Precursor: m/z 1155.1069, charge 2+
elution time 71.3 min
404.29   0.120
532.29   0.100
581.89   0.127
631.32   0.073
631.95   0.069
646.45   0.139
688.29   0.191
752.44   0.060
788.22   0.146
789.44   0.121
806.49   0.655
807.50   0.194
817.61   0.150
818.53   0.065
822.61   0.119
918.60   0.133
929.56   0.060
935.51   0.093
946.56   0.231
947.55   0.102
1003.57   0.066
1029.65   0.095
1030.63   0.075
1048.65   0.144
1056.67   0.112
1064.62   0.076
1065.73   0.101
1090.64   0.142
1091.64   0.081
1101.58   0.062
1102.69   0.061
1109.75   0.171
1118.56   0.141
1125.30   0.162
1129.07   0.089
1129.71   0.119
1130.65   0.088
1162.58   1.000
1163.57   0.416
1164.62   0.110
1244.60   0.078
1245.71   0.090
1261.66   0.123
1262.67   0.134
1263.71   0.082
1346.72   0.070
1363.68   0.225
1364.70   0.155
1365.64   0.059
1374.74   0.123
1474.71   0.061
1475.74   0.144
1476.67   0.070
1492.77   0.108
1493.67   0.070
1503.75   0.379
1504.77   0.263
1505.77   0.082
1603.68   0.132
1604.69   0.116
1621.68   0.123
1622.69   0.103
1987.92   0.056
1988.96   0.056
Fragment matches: 806.49: y7, 935.51: y8, 1048.65: y9, 1262.67: y11, 631.95: y11++, 1363.68: y12, 1492.77: y13, 1621.68: y14, 404.29: b1, 532.29: b2, 688.29: b3, 817.61: b4, 946.56: b5, 1162.58: b7, 1261.66: b8, 1374.74: b9, 1503.75: b10, 752.44: b10++, 1474.71: y13-H2O, 1475.74: y13-NH3, 1603.68: y14-H2O, 929.56: b5-NH3, 1029.65: b6-H2O, 918.60: a5, 807.50: y7 13C, 818.53: b4 13C, 947.55: b5 13C, 1163.57: b7 13C, 1263.71: y11 13C, 1364.70: y12 13C, 1476.67: y13-NH3 13C, 1493.67: y13 13C, 1504.77: b10 13C, 1622.69: y14 13C
Best match: [iTRAQ8plex]-VQREETDVLEASLC[Carbamidomethyl]SLR
Reliability: 99%
Elemental formula: C89[13C]7H165N28[15N]O34S
Explained intensity: 67%
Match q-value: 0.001
Source protein: Rab GTPase-binding effector protein 2 (Rabep2, Q62835)
Location: 454-470
Neutral mass: 2308.199 Da

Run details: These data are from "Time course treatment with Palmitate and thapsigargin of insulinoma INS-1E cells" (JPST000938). Sampled organism(s): Rattus rattus. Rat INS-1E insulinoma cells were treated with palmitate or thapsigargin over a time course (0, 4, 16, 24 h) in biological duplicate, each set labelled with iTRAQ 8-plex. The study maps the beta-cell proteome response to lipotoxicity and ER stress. Proteins were subjected to digestion with trypsin. Spectra were recorded on LTQ Orbitrap Velos using CID fragmentation. Fragment masses are of low resolution, good to about 0.5 m/z.